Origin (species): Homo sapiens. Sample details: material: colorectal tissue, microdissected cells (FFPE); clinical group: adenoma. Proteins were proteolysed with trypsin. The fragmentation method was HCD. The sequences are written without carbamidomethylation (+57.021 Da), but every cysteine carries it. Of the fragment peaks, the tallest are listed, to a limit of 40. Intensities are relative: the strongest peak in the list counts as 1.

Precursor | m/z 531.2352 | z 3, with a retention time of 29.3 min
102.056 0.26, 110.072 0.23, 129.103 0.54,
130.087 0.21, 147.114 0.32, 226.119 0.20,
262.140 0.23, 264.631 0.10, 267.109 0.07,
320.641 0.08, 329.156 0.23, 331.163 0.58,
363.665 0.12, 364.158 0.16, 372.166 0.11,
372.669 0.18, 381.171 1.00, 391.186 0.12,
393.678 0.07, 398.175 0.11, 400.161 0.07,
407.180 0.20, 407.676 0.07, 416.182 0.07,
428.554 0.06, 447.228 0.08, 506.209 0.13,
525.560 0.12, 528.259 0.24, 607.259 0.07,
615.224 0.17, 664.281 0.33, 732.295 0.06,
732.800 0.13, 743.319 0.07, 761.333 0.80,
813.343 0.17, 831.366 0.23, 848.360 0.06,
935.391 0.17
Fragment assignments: y1 +K (147.114); y2 +D (262.140); y3 +E (391.186); y4 +D (506.209); y5 +T (607.259); y6 +G (664.281); y7 +P (761.333); y7++ (381.171); y8 +S (848.360); y9 +S (935.391); y13++ (732.295); b4 (528.259); b4++ (264.631); b5++ +E (329.156); b6++ +S (372.669); b7 +S (831.366); b7++ (416.182); y1-H2O (129.103); y1-NH3 (130.087); y7-H2O (743.319); y7-H2O++ (372.166); b5-NH3++ (320.641); b6-H2O++ (363.665); b6-NH3++ (364.158); b7-H2O (813.343); b7-H2O++ (407.180); b7-NH3++ (407.676); precursor-NH3+++ (525.560); internal HE (267.109); internal FDH (400.161); internal PGTDED (615.224); imm E (102.056); imm H (110.072)
Candidate peptides:
* KFDHESSPGTDEDK [99%]
Precursor mass error: +2.5 ppm | Share of listed intensity explained: 85% | Bonds covered: 11 of 13 | Taxon: Homo sapiens | Order taken from the database: F2-H4